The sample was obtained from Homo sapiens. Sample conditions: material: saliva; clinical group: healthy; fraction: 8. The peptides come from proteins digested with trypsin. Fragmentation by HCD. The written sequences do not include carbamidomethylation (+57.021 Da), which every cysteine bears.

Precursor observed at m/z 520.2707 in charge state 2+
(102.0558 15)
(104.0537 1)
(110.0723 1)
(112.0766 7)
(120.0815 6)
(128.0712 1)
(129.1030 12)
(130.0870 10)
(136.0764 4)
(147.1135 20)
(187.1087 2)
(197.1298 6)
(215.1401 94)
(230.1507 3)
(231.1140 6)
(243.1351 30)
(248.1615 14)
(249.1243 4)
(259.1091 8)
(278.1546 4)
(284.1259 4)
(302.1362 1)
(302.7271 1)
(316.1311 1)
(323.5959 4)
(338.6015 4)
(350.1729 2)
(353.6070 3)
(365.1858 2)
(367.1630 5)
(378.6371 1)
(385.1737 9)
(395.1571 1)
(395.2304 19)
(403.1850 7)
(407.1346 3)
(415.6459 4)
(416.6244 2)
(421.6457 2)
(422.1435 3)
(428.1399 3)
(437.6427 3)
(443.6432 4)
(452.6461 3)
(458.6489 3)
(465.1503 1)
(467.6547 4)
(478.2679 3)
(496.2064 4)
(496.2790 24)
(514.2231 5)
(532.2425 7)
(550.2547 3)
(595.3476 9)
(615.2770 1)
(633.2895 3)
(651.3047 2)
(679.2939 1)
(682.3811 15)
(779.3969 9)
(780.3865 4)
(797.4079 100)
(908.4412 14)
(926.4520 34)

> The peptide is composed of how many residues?
The peptide has 9 residues.

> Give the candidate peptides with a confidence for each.
LEN(+0.98)SVTFTK (99%)

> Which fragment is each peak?
102.0558  imm(E)
120.0815  imm(F)
129.1030  y1-H2O+
130.0870  y1-NH3+
147.1135  y1+
187.1087  int. SV
215.1401  a2+
230.1507  y2-H2O+
231.1140  int. TF-H2O
243.1351  b2+
248.1615  y2+
249.1243  int. TF
284.1259  int. N(+0.98)SV-H2O
302.1362  int. N(+0.98)SV
350.1729  int. TFT
395.2304  y3+
403.1850  int. N(+0.98)SVT
478.2679  y4-H2O+
496.2790  y4+
595.3476  y5+
682.3811  y6+
779.3969  y7-H2O+
780.3865  y7-NH3+
797.4079  y7+
908.4412  y8-H2O+
926.4520  y8+

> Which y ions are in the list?
y1, y2, y3, y4, y5, y6, y7 and y8.